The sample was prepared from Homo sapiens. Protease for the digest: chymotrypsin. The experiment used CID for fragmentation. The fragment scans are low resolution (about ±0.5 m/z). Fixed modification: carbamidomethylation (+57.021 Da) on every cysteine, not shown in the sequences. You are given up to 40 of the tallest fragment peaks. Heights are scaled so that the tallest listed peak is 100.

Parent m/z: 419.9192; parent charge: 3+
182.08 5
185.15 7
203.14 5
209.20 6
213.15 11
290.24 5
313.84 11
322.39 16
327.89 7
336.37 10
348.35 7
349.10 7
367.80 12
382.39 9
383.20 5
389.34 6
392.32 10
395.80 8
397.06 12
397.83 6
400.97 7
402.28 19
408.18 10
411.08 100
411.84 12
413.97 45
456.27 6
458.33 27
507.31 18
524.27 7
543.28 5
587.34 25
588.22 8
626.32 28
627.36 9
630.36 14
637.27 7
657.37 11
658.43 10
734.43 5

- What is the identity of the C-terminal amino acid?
  Leucine or isoleucine (L/I)

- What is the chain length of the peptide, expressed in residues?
  11 residues.

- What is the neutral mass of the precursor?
  Subtract 1.00728 from the m/z and multiply the result by 3: 1256.736 Da.

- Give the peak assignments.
  y4	458.33
y5 +E	587.34
y6 +F	734.43
y6++	367.80
b5	524.27
b6++ +F	336.37
b7++ +E	400.97
b9++ +GR	507.31
prec-H2O+++	413.97
y5 isotope	588.22

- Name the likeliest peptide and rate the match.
  KRAPAFEGRIL (99%)

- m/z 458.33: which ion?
  m/z 458.33 is y4: the last 4 residues (GRIL), charge 1+.